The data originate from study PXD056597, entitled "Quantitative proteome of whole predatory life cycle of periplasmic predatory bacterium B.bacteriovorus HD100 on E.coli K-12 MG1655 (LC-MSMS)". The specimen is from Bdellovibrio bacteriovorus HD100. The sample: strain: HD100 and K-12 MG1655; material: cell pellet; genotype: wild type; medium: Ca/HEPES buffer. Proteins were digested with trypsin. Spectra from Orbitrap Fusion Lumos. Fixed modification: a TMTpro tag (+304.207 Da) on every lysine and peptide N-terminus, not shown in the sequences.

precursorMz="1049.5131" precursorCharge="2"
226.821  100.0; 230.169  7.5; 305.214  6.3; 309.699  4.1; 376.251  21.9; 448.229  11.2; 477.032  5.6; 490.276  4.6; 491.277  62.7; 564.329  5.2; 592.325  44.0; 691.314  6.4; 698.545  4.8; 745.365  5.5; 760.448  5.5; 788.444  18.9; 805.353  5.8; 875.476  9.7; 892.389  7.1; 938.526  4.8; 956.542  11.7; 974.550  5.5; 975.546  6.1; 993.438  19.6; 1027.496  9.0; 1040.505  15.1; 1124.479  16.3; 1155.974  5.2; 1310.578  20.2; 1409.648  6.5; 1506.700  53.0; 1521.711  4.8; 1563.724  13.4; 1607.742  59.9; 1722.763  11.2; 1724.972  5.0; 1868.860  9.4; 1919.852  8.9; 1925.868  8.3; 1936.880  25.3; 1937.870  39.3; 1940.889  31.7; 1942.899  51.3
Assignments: 448.229 [y3]; 691.314 [y5]; 805.353 [y6]; 892.389 [y7]; 993.438 [y8]; 1124.479 [y9]; 1310.578 [y11]; 1409.648 [y12]; 1506.700 [y13]; 1607.742 [y14]; 1722.763 [y15]; 376.251 [b1]; 491.277 [b2]; 592.325 [b3]; 788.444 [b5]; 875.476 [b6]; 974.550 [b7]; 956.542 [b7-18]; 564.329 [a3]; 760.448 [a5]; 1040.505 [prec-18^2+]; 305.214 [intact tag]; 975.546 [b7 isotope]
Candidates: {"ADTPVSVMTSNNESWR": "99%"}
Mods: only the fixed ones
Theoretical neutral mass: 2097.0122 Da
Error: -0.2 ppm
Intensity explained: 55%
Bonds covered: 12 of 15
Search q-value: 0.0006
Protein's organism: Bdellovibrio bacteriovorus
Observed mass: 2097.012 Da
Residues whose order the peaks leave open: N12-E13, S14-R16